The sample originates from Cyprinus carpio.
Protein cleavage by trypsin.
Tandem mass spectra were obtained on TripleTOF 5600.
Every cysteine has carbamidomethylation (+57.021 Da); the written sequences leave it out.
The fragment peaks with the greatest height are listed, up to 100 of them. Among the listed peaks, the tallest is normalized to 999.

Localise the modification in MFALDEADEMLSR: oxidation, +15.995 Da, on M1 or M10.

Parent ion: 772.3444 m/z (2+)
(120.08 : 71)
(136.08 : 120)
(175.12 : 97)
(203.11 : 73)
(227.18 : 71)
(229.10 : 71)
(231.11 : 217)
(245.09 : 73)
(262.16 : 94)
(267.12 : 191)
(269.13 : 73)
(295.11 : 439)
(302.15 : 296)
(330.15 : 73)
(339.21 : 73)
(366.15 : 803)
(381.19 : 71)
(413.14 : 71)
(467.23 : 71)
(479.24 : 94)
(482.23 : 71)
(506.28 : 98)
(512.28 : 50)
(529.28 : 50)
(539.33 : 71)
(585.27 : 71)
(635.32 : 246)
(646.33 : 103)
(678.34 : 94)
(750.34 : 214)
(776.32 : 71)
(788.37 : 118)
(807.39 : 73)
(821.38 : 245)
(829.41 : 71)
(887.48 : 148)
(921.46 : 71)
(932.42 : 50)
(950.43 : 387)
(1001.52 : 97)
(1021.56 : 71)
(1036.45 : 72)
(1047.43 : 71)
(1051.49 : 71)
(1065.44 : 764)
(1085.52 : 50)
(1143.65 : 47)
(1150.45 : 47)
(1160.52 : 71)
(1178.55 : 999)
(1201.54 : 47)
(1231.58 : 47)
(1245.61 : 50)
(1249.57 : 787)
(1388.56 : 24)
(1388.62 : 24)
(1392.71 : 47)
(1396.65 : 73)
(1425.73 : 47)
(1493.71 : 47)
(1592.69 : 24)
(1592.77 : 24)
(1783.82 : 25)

A fit to b3 at 366.15, y10 at 1178.55 and y11 at 1249.57 is obtained with M1 and not with M10. Site = M1; peptide = M[Oxidation]FALDEADEMLSR.

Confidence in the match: 0.99
Peak assignments: 120.08 (Imm-F); 175.12 (y1); 231.11 (b2-CH4SO); 262.16 (y2); 267.12 (a2); 295.11 (b2); 366.15 (b3); 479.24 (b4); 506.28 (y4); 635.32 (y5); 750.34 (y6); 776.32 (b7-H2O); 821.38 (y7); 932.42 (y8-H2O); 950.43 (y8); 1047.43 (y9-H2O); 1065.44 (y9); 1160.52 (y10-H2O); 1178.55 (y10); 1231.58 (y11-H2O); 1249.57 (y11); 1396.65 (y12)